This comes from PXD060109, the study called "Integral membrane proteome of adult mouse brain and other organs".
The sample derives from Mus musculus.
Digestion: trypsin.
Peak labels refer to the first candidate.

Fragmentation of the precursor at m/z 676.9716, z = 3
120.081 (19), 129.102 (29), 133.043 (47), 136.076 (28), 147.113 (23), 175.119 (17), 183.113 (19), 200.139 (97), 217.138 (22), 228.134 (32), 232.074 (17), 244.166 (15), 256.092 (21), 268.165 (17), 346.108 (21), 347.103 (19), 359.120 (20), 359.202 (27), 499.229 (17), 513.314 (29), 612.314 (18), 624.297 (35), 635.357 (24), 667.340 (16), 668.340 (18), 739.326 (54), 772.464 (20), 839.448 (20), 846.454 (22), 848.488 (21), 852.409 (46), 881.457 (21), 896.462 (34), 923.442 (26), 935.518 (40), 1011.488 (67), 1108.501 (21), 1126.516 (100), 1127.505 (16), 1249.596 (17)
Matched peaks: 147.11: y1 +K; 624.30: y5; 739.33: y6 +D; 852.41: y7 +L; 923.44: y8 +A; 129.10: y1-H2O; 200.14: y2-H2O; 268.17: b3-H2O; 499.23: b5-H2O; 612.31: b6-H2O; 133.04: imm. C(cam); 136.08: imm. Y
Candidates:
#1 ATIC[Carbamidomethyl]ALC[Carbamidomethyl]NDSALDYNEAK | 90%
Mods: carbamidomethylation on C4 and carbamidomethylation on C7 | Molecular formula: C83H133N23O32S2 | Precursor error: +0.1 ppm | Bonds covered: 5 of 17 | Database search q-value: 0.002 | Neutral mass: 2027.893 Da | Order not fixed by the main ion series: A1-S10, Y14-A17